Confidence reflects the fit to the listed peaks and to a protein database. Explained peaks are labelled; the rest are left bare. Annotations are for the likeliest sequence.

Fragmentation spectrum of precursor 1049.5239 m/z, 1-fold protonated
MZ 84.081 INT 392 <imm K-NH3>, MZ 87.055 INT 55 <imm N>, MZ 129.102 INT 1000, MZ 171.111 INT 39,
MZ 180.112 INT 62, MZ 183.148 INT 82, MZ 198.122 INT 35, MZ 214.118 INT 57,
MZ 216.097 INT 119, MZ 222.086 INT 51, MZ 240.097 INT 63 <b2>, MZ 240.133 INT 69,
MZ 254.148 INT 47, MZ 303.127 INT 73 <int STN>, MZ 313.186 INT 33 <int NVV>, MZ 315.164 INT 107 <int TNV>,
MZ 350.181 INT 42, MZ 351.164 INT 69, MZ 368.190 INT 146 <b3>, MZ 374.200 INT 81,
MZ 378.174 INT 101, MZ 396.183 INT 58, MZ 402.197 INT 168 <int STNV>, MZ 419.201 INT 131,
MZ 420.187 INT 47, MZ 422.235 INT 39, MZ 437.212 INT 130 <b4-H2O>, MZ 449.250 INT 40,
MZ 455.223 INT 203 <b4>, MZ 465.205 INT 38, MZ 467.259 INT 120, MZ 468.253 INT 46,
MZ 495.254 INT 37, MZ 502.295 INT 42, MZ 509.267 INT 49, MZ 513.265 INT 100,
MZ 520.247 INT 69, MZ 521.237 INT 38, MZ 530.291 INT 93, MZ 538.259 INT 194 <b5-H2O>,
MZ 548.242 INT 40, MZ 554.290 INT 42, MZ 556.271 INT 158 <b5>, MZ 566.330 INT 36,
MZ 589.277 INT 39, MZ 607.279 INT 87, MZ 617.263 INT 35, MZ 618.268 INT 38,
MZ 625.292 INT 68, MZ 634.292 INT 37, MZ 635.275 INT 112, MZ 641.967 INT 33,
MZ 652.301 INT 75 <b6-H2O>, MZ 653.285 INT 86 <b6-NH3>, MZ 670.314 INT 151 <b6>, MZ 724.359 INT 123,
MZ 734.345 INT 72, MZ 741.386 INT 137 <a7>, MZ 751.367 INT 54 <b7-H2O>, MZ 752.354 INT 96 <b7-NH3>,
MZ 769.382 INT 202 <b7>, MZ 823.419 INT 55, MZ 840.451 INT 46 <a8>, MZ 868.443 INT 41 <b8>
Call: [-17.0265]-QQKSTNVVY, 0.99
Molecular formula: C46H72N12O16 | Backbone bonds with an ion: 7 of 8 | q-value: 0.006 | Organism: Homo sapiens | Measured neutral mass: 1048.517 Da

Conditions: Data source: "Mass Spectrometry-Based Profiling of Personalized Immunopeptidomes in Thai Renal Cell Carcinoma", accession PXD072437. The origin of the sample is Homo sapiens. Experimental condition: material: kidney tumour tissue; clinical group: renal cell carcinoma; extract: HLA class I immunopeptides (W6/32 immunoprecipitation); fraction: 11. Enzyme field: none; sample not digested. Recorded on Q Exactive HF.